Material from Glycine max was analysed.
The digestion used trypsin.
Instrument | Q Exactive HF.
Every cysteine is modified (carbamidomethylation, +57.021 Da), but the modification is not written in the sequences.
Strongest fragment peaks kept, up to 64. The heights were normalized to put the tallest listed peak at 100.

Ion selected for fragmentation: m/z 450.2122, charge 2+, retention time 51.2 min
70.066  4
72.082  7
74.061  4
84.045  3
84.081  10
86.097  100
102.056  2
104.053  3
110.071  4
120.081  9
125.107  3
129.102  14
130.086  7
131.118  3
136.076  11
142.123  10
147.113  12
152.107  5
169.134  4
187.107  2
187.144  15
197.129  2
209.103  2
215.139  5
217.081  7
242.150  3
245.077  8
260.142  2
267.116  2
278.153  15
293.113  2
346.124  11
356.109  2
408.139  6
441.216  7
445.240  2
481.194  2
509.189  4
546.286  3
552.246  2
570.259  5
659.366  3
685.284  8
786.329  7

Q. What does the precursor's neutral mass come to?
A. The m/z less the proton mass (1.00728), all multiplied by 2, is 898.410 Da.

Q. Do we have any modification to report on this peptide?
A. No, nothing to report.

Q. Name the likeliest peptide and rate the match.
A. LTDEYMK
How sure: 99%

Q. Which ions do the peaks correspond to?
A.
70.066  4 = unassigned
72.082  7 = unassigned
74.061  4 = imm T
84.045  3 = imm E-H2O
84.081  10 = imm K-NH3
86.097  100 = imm L/I
102.056  2 = imm E
104.053  3 = imm M
110.071  4 = unassigned
120.081  9 = unassigned
125.107  3 = unassigned
129.102  14 = y1-H2O
130.086  7 = y1-NH3
131.118  3 = unassigned
136.076  11 = imm Y
142.123  10 = unassigned
147.113  12 = y1
152.107  5 = unassigned
169.134  4 = unassigned
187.107  2 = unassigned
187.144  15 = a2
197.129  2 = b2-H2O
209.103  2 = unassigned
215.139  5 = b2
217.081  7 = internal TD
242.150  3 = unassigned
245.077  8 = internal DE
260.142  2 = y2-H2O
267.116  2 = unassigned
278.153  15 = y2
293.113  2 = internal EY
346.124  11 = internal TDE
356.109  2 = unassigned
408.139  6 = internal DEY
441.216  7 = y3
445.240  2 = unassigned
481.194  2 = unassigned
509.189  4 = internal TDEY
546.286  3 = unassigned
552.246  2 = y4-H2O
570.259  5 = y4
659.366  3 = unassigned
685.284  8 = y5
786.329  7 = y6

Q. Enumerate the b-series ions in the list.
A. b2.

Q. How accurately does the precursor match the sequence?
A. m/z calculated: 450.2126. Resulting error: -0.9 ppm.

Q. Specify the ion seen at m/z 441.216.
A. Ion y3 is the peak at m/z 441.216: the last 3 residues (YMK), charge 1+.

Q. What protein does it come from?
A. Ribosome-recycling factor, chloroplastic (GLYMA_10G026900, K7LH22), residues 270 to 276; number of other genes with the same peptide: 1.